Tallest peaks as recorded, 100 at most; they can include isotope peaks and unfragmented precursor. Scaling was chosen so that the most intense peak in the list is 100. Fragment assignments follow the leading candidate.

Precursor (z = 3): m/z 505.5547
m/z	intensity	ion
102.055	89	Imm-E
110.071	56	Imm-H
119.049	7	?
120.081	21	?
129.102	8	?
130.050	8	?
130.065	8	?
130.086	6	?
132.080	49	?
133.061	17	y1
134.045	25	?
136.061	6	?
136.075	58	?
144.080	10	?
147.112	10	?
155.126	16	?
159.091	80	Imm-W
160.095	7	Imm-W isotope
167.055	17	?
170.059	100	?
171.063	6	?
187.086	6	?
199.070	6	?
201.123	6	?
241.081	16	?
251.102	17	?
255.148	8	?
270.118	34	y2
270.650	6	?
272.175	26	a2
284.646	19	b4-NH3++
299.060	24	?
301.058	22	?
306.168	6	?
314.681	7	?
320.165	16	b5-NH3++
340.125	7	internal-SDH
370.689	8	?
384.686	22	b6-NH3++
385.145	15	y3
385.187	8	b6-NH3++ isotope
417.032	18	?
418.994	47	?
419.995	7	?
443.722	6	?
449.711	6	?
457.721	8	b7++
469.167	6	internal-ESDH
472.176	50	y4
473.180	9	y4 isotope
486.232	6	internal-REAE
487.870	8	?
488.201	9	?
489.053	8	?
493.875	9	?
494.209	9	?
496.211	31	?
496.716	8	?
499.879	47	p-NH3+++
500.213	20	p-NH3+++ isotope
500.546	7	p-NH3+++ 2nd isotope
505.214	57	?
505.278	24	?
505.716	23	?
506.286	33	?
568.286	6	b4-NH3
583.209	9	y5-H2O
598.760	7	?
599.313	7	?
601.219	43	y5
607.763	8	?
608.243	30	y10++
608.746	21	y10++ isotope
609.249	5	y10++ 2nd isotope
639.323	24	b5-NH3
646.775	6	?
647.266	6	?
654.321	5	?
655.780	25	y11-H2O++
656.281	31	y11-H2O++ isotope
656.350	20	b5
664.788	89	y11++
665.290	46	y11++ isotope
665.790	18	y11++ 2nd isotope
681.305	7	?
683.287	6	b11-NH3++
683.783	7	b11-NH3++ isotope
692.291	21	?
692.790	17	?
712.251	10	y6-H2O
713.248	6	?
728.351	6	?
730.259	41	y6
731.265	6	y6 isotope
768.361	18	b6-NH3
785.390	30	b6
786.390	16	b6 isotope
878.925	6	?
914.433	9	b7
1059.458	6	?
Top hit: WLREAEEESDHN
Conf.: 99%
Modifications: none; Chemical formula: C63H91N19O25; Calculated mass: 1513.6433 Da; Precursor mass error: -0.7 ppm; Source protein: Eukaryotic translation initiation factor 4 gamma 1 (EIF4G1, Q04637); Position in protein: 1588-1599; Protein's organism: Homo sapiens; Residues the ladder does not order: R3-A5

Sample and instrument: Sample organism: Homo sapiens. The study asks how loss of mitochondrial DNA affects the whole cell by comparing rho0 cells with their parental osteosarcoma line 143B.TK-. Proteome, phosphoproteome and ubiquitinome were quantified by SILAC with label-swap replicates, so each run holds a mix of both cell lines. Targeted metabolomics by MRM was done alongside. Conditions of this sample: material: cells; strain: 143B.TK- and its rho0 derivative (mixed); method: SILAC labelling, Q Exactive; silac mix: rho0 cells versus parental 143B.TK- cells; fraction: pH 4. These are HCD spectra.